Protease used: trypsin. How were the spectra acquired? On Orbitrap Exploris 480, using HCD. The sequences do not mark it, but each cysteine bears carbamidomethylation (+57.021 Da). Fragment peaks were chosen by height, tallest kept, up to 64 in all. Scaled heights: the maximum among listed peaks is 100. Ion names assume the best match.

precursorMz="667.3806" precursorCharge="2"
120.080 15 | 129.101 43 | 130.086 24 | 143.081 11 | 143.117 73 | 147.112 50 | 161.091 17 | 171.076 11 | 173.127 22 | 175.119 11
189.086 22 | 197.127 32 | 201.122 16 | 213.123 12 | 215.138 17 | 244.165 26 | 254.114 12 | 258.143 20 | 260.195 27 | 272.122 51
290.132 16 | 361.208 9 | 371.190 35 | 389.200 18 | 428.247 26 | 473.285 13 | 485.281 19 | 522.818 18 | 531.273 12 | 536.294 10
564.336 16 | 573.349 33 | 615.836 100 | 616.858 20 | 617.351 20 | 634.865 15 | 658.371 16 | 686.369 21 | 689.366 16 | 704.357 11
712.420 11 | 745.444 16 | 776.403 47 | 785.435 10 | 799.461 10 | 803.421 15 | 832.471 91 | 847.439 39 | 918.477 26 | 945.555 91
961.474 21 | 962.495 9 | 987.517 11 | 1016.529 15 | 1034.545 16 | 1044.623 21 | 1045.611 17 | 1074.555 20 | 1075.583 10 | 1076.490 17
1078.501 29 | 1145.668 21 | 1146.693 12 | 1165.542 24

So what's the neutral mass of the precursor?
First m/z − 1.00728, then × 2: 1332.747 Da.

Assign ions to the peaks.
y7 832.471
y8 945.555
b3-H2O 272.122
y1 147.112
y1-H2O 129.101
b4-H2O 371.190
y10++ 573.349
y2 260.195
y1-NH3 130.086
b2 189.086
internal-TV-CO 173.127
b9 961.474
y9 1044.623
y10 1145.668
y5 617.351
y11++ 616.858
b10 1074.555
y9++ 522.818
b4 389.200
a2 161.091
y10-H2O++ 564.336
internal-TV 201.122
b3 290.132
y6 745.444
prec-H2O++ 658.371
y8++ 473.285
b2-H2O 171.076
a4 361.208

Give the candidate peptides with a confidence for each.
TSTVLSKDEILK - 99%

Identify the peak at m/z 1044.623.
The annotation at m/z 1044.623 is y9, which stands for the last 9 residues (VLSKDEILK), charge 1+.

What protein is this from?
Serine/threonine protein phosphatase 2A regulatory subunit (pptr-2, A9UJN4), residues 544 to 555.

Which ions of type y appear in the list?
y1, y2, y5, y6, y7, y8, y9, y10 and y11.

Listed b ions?
b2, b3, b4, b9 and b10.